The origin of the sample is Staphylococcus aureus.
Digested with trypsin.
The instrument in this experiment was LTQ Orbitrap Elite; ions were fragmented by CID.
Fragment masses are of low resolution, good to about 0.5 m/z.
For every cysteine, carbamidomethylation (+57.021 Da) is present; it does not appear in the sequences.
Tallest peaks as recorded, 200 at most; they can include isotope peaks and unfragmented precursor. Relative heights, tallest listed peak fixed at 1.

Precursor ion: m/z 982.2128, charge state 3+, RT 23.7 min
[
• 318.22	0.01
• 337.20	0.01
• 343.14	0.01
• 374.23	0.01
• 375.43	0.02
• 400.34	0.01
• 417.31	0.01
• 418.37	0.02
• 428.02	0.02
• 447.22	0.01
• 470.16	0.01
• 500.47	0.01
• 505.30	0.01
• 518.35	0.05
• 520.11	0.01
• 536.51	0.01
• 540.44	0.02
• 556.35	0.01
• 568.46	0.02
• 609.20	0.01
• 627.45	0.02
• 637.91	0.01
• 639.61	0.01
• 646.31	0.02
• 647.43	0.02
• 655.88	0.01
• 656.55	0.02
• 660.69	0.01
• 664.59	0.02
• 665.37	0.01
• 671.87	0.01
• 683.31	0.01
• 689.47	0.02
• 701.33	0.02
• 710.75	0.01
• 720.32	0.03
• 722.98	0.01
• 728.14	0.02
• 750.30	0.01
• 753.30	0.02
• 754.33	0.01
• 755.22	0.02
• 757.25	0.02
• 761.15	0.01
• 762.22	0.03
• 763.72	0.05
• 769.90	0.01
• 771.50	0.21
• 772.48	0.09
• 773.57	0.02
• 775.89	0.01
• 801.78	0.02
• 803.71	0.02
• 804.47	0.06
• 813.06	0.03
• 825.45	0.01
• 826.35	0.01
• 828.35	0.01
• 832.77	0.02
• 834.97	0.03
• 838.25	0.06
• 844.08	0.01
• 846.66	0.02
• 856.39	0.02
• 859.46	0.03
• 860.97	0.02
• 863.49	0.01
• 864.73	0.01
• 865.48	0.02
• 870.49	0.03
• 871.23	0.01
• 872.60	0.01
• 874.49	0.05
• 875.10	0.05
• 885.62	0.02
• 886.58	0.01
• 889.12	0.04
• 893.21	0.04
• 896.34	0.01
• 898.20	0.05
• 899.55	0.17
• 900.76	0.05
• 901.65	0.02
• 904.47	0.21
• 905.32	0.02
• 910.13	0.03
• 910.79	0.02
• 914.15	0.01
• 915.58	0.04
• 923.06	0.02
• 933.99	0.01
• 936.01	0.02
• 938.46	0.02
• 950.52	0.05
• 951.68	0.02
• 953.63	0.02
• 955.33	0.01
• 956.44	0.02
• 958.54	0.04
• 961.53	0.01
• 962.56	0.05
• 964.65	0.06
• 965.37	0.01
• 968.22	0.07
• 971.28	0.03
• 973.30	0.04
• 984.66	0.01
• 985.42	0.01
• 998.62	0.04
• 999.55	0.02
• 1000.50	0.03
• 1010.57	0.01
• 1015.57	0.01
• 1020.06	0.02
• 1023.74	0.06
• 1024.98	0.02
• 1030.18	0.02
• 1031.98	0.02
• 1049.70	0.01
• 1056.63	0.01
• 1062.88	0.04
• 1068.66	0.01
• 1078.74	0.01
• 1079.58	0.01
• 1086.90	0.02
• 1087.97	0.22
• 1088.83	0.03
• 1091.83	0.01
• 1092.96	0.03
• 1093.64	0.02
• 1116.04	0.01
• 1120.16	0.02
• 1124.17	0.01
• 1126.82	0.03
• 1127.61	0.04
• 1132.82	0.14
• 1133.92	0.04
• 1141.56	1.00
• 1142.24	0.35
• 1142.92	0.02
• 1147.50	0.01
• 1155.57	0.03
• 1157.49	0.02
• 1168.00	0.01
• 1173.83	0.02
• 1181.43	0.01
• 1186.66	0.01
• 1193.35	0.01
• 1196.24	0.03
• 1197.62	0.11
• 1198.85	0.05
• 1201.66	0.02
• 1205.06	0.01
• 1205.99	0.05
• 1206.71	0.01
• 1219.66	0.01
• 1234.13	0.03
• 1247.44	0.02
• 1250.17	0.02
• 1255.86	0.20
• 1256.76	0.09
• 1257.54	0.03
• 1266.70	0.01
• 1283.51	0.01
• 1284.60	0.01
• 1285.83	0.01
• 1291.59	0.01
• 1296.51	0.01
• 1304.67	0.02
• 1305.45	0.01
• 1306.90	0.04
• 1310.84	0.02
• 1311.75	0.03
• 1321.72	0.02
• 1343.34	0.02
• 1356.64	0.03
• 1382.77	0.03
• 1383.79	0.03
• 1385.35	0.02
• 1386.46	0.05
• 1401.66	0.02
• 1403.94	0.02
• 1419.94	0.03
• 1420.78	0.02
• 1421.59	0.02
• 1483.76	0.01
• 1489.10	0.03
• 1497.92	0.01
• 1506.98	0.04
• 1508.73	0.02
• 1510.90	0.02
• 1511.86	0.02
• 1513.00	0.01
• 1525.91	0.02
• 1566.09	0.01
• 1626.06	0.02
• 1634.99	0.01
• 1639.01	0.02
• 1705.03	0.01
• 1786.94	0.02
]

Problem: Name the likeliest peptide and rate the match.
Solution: AYTVTKPQTTQTVSKIAQVKPNNTGIR
Estimated confidence: almost certain
Alternatives: none close

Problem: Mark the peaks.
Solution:
771.50	y7
899.55	y8
998.62	y9
1126.82	y10
1197.62	y11
1310.84	y12
763.72	y14^2+
813.06	y15^2+
1141.56	y21^2+
1255.86	y23^2+
904.47	y25^3+
664.59	b6
1419.94	b13
1506.98	b14
874.49	b16^2+
910.13	b17^2+
1023.74	b19^2+
1087.97	b20^2+
518.35	b5-18
1201.66	b11-18
772.48	y7 13C
999.55	y9 13C
1420.78	b13 13C